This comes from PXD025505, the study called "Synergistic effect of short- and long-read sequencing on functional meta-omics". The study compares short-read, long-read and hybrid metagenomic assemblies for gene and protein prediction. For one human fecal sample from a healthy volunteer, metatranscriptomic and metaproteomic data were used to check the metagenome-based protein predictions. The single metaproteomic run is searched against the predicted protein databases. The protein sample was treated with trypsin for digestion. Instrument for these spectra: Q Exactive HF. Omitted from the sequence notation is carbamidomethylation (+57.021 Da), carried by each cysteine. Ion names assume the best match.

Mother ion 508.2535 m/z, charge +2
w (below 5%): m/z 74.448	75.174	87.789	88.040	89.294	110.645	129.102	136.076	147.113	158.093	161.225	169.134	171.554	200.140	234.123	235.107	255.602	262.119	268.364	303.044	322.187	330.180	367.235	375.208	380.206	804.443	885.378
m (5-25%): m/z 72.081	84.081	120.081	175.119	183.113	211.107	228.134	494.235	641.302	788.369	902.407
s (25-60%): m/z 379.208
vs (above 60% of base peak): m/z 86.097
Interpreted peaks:
m/z 175.119: y1+ +R
m/z 322.187: y2+ +F
m/z 379.208: y3+ +G
m/z 494.235: y4+ +D
m/z 641.302: y5+ +F
m/z 788.369: y6+ +F
m/z 902.407: y7+ +N
m/z 228.134: b2+ +LN
m/z 158.093: y1-NH3+
m/z 885.378: y7-NH3+
m/z 211.107: b2-NH3+
m/z 200.140: a2+
m/z 234.123: int NF-CO
m/z 262.119: int NF
m/z 86.097: imm(L/I)
m/z 88.040: imm(D)
m/z 120.081: imm(F)
Putative IDs:
1) LNFFDGFR - low, 50%
2) INFFDGFR - low, 50%